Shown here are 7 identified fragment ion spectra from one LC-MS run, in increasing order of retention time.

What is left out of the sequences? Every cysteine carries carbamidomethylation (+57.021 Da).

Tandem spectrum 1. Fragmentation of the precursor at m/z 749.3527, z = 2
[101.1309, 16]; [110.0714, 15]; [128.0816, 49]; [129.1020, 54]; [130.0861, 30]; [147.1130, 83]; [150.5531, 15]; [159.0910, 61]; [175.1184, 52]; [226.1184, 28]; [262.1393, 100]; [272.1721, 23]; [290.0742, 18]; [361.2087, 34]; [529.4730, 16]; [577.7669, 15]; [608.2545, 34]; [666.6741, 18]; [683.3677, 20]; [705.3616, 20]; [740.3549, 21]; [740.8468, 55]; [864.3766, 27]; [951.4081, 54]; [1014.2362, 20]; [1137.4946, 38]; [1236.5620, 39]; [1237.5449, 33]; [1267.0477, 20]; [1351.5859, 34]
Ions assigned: 147.1130 y1 +K | 262.1393 y2 +D | 361.2087 y3 +V | 864.3766 b8 | 951.4081 b9 +S | 1137.4946 b10 +W | 1236.5620 b11 +V | 1351.5859 b12 +D | 129.1020 y1-H2O | 130.0861 y1-NH3 | 740.3549 precursor-H2O++ | 740.8468 precursor-NH3++ | 159.0910 W immonium
Peptide call: SGRPSYSESWVDK 90%
Backbone bonds with an ion: 5 of 12; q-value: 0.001; Order not fixed by the main ion series: S1-E8

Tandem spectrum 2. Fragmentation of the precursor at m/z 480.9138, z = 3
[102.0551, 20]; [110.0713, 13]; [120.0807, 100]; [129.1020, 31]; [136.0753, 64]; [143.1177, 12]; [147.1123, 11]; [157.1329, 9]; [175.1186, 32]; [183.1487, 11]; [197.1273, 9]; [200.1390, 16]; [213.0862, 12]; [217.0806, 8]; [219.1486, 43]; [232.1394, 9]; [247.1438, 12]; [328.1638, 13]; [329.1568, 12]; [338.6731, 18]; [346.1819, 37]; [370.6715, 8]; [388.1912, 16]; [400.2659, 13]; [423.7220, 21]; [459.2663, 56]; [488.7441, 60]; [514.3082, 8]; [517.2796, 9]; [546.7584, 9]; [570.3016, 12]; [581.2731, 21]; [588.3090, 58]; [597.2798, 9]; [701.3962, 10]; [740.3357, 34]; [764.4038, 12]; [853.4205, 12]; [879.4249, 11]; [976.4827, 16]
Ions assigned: 175.1186 y1 +R | 232.1394 y2 +G | 346.1819 y3 +N | 459.2663 y4 +L | 588.3090 y5 +E | 701.3962 y6 +L | 976.4827 y9 +M(ox)AG | 488.7441 y9++ | 740.3357 b7 | 370.6715 b7++ | 853.4205 b8 +L | 329.1568 y3-NH3 | 570.3016 y5-H2O | 102.0551 E immonium | 110.0713 H immonium
Peptide call: LVHDM(ox)AGLELNGR 99%
Backbone bonds with an ion: 7 of 12; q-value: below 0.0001; Order not fixed by the main ion series: L1-D4, M5-G7

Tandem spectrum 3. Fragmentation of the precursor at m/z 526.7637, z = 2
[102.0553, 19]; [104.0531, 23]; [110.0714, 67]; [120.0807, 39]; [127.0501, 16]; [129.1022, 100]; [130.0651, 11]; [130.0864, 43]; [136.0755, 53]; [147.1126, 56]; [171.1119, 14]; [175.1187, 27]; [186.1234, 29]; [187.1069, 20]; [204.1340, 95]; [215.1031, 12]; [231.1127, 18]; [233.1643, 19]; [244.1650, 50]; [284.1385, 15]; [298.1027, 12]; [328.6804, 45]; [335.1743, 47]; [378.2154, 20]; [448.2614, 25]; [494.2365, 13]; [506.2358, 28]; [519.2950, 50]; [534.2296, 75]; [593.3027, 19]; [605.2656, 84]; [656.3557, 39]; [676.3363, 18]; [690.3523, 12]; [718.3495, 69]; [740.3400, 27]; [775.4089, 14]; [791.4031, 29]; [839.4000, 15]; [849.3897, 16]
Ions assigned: 147.1126 y1 +K | 204.1340 y2 +G | 335.1743 y3 +M | 448.2614 y4 +I | 519.2950 y5 +A | 656.3557 y6 +H | 328.6804 y6++ | 378.2154 y7++ +V | 298.1027 b3 +(pyro)-QGE | 534.2296 b5 +VH | 605.2656 b6 +A | 718.3495 b7 +I | 849.3897 b8 +M | 129.1022 y1-H2O | 130.0864 y1-NH3 | 186.1234 y2-H2O | 187.1069 y2-NH3 | 506.2358 a5 | 690.3523 a7 | 102.0553 E immonium | 104.0531 M immonium | 110.0714 H immonium
Peptide call: (pyro)-QGEVHAIMGK 99%
Backbone bonds with an ion: 7 of 9; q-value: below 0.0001; Order not fixed by the main ion series: Q1-E3

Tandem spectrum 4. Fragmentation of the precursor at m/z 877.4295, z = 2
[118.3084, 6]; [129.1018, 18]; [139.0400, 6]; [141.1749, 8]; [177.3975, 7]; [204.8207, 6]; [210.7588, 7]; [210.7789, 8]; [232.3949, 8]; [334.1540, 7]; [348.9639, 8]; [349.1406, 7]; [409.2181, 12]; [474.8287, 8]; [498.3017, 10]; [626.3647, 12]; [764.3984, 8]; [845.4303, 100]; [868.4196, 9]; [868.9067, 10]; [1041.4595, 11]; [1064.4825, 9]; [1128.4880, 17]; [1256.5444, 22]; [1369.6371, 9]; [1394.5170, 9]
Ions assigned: 409.2181 y3 +FSR | 1041.4595 y8 | 1128.4880 y9 +S | 1256.5444 y10 +Q | 1369.6371 y11 +L | 498.3017 b5 | 626.3647 b6 +Q | 845.4303 precursor-CH4SO++ | 868.4196 precursor-H2O++ | 868.9067 precursor-NH3++
Peptide call: KANALQSNM(ox)ELEFSR 90%
Backbone bonds with an ion: 5 of 14; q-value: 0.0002; Order not fixed by the main ion series: K1-A4, N8-E12, F13-R15

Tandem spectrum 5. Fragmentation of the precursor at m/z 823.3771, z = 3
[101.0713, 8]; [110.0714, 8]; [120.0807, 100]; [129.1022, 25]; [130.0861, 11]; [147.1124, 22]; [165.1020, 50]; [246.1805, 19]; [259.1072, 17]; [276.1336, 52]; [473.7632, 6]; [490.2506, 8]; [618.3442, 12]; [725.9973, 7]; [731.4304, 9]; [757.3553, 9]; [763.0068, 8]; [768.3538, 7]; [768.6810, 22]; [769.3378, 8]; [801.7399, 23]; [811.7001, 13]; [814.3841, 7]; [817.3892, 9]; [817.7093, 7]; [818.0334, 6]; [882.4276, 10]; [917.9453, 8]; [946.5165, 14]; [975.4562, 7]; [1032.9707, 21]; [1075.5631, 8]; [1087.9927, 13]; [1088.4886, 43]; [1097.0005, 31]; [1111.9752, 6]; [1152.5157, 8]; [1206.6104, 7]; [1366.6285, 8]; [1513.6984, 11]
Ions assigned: 147.1124 y1 +K | 246.1805 y2 +V | 490.2506 y4 +DE | 618.3442 y5 +K | 731.4304 y6 +I | 946.5165 y8 +SQ | 473.7632 y8++ | 1075.5631 y9 +E | 1206.6104 y10 +M | 1366.6285 y11 +C | 1513.6984 y12 +F | 757.3553 y12++ | 882.4276 y14++ +HI | 917.9453 y15++ +A | 975.4562 y16++ +D | 1032.9707 y17++ +D | 1097.0005 y18++ +Q | 276.1336 b2 +FQ | 1111.9752 b18++ | 129.1022 y1-H2O | 130.0861 y1-NH3 | 1087.9927 y18-H2O++ | 1088.4886 y18-NH3++ | 259.1072 b2-NH3 | 1152.5157 b19-H2O++ | 817.7093 precursor-NH3+++ | 101.0713 Q immonium | 110.0714 H immonium | 120.0807 F immonium
Peptide call: FQQDDAHIFCMESQIKDEVK 99%
Backbone bonds with an ion: 15 of 19; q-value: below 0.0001; Order not fixed by the main ion series: F1-Q2, H7-I8, S13-Q14, D17-E18

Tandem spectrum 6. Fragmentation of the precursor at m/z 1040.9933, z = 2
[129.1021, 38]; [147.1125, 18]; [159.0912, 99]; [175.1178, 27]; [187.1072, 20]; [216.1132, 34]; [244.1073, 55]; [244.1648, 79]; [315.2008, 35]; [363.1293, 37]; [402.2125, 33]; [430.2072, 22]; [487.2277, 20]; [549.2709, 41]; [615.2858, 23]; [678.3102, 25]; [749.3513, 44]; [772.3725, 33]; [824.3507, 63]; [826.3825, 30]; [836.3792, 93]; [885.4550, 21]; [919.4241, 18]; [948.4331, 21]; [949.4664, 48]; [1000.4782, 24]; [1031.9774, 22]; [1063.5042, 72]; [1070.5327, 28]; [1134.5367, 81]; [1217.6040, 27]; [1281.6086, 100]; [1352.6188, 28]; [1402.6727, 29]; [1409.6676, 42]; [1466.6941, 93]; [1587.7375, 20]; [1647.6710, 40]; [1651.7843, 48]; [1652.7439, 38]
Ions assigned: 147.1125 y1 +K | 244.1648 y2 +P | 315.2008 y3 +A | 549.2709 y5 +SM(ox) | 678.3102 y6 +E | 749.3513 y7 +A | 836.3792 y8 +S | 949.4664 y9 +L | 1063.5042 y10 +N | 1134.5367 y11 +A | 1281.6086 y12 +F | 1409.6676 y14 +GA | 1466.6941 y15 +G | 826.3825 y17++ +GQ | 919.4241 y18++ +W | 187.1072 b2 +SV | 430.2072 b4 +GW | 487.2277 b5 +G | 615.2858 b6 +Q | 129.1021 y1-H2O | 1217.6040 y12-CH4SO | 402.2125 a4 | 1031.9774 precursor-H2O++ | 216.1132 GW-CO internal | 244.1073 GW internal | 159.0912 W immonium
Peptide call: SVGWGQGGAFANLSAESM(ox)APK 99%
Backbone bonds with an ion: 17 of 20; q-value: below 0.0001; Order not fixed by the main ion series: S1-V2, G8-A9, S17-M18

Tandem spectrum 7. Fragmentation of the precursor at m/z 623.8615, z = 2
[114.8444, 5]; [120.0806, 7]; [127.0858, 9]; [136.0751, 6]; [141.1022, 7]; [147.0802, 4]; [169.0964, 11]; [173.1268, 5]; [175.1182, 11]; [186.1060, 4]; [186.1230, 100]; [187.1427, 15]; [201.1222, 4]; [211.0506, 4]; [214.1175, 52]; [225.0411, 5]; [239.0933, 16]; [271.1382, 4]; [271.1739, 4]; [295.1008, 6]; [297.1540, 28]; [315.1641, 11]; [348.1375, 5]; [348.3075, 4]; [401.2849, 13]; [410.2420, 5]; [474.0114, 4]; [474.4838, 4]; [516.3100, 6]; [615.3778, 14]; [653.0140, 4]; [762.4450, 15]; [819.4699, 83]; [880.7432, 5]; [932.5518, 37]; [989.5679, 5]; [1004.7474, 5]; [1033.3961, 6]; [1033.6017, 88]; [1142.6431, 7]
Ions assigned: 175.1182 y1 +R | 401.2849 y3 +LL | 516.3100 y4 +D | 615.3778 y5 +V | 762.4450 y6 +F | 819.4699 y7 +G | 410.2420 y7++ | 932.5518 y8 +L | 1033.6017 y9 +T | 214.1175 b2 +NV | 315.1641 b3 +T | 271.1739 y2-NH3 | 297.1540 b3-H2O | 186.1230 a2 | 173.1268 VT-CO internal | 201.1222 VT internal | 120.0806 F immonium
Peptide call: NVTLGFVDLLR 99%
Backbone bonds with an ion: 8 of 10; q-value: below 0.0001; Order not fixed by the main ion series: N1-V2

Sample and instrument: Origin (species): Marchantia polymorpha. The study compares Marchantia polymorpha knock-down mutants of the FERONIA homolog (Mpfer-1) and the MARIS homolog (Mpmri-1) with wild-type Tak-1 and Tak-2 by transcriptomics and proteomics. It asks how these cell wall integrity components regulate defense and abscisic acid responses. The sample: run type: fraction series; material: thallus with rhizoids; pooled conditions: Tak-1, Tak-2, Mpfer-1, Mpmri-1; extract: strong cation exchange fractionation; fraction: SCX fraction 8. enzyme=trypsin. Recorded with HCD fragmentation (instrument: Q Exactive Plus).